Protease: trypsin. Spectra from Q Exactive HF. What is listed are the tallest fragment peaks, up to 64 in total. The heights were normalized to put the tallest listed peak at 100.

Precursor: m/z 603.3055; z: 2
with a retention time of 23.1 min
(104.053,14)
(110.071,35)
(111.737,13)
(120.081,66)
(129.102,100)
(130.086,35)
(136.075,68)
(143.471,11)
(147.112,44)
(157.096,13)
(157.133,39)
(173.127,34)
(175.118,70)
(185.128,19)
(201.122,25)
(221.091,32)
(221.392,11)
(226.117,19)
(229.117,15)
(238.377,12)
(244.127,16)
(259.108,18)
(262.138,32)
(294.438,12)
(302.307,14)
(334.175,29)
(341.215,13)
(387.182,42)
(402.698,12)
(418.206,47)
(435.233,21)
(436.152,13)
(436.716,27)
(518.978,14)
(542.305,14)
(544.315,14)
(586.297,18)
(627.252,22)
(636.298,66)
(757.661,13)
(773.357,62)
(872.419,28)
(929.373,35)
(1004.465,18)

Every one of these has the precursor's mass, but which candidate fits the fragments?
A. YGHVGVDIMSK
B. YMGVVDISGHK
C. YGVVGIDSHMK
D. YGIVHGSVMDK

Answer: D, YGIVHGSVMDK. Matches among the b and y ions: 2 for A, 1 for B, 2 for C and 9 for D.

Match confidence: 0.99
Peak assignments: 129.10 = y_1-H2O, 136.08 = Y immonium, 636.30 = y_6, 773.36 = y_7, 147.11 = y_1, 387.18 = y_7++, 110.07 = H immonium, 130.09 = y_1-NH3, 262.14 = y_2, 221.09 = b_2, 334.18 = b_3, 872.42 = y_8, 436.72 = y_8++, 244.13 = y_2-H2O, 104.05 = M immonium